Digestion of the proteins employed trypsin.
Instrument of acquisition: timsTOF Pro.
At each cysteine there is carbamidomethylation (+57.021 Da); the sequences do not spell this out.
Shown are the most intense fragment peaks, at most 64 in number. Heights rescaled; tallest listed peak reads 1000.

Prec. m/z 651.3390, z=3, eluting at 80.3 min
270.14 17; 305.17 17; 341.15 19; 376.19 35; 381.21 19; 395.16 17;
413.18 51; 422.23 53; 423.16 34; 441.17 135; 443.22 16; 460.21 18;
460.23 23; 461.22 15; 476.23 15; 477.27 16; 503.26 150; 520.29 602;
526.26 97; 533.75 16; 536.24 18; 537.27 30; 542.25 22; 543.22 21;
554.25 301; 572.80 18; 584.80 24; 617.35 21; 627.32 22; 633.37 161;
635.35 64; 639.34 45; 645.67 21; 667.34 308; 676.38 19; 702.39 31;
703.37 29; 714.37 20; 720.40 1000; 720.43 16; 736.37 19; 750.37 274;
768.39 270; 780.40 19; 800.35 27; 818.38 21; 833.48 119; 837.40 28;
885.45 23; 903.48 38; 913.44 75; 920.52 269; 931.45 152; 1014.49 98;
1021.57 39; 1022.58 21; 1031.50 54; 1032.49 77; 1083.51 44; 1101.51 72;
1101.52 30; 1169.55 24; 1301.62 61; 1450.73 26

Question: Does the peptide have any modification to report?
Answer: No, nothing to report.

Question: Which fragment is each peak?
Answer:
- 520.29: y4
- 633.37: y5
- 720.40: y6
- 833.48: y7
- 920.52: y8
- 1021.57: y9
- 441.17: b4
- 554.25: b5
- 667.34: b6
- 768.39: b7
- 931.45: b8
- 1032.49: b9
- 503.26: y4-NH3
- 702.39: y6-H2O
- 703.37: y6-NH3
- 903.48: y8-NH3
- 423.16: b4-H2O
- 536.24: b5-H2O
- 750.37: b7-H2O
- 913.44: b8-H2O
- 1014.49: b9-H2O
- 1101.52: b10-H2O
- 1301.62: b12-H2O
- 413.18: a4
- 526.26: a5
- 639.34: a6

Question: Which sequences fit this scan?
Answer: DTSHLITYTSISLPTFR (99%)

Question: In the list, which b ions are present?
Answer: b4, b5, b6, b7, b8 and b9.

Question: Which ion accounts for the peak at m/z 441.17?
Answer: m/z 441.17: b4, the first 4 residues (DTSH), charge 1+.